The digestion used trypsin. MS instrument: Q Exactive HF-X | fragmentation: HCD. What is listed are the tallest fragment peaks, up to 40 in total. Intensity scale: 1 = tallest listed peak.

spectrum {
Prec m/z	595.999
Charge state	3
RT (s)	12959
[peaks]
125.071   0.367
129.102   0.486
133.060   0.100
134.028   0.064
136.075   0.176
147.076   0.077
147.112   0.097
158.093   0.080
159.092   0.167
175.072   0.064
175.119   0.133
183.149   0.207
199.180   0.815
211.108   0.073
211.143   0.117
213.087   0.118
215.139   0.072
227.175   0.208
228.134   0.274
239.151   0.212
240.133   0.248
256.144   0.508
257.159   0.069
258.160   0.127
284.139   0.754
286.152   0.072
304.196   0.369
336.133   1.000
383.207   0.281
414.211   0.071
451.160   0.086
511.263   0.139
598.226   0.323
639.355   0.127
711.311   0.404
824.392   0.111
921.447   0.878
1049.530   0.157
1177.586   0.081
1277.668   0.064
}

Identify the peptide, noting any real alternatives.
LIPWVQKPIIFDC[+58.0055]R [0.99]

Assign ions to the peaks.
y1 at 175.12, y2 at 336.13, y3 at 451.16, y4 at 598.23, y5 at 711.31, y6 at 824.39, y7 at 921.45, b2 at 227.18, y1-NH3 at 158.09, a2 at 199.18, int IP-CO at 183.15, int IP at 211.14, int VQ at 228.13, int PW-CO at 256.14, int QK at 257.16, int WV-CO at 258.16, int PW at 284.14, int WV at 286.15, int PWV at 383.21, int WVQ at 414.21, int PWVQ at 511.26, int PWVQK at 639.36, W immonium at 159.09

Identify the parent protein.
Prohibitin 1 (Phb1, P67778, Mus musculus), residues 57 to 70 (not unique: other genes encoding it, 1).

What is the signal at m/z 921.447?
Assignment for m/z 921.447: y7, i.e. the last 7 residues (PIIFDCR), charge 1+.

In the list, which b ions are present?
b2.

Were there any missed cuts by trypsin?
Missed sites: 0.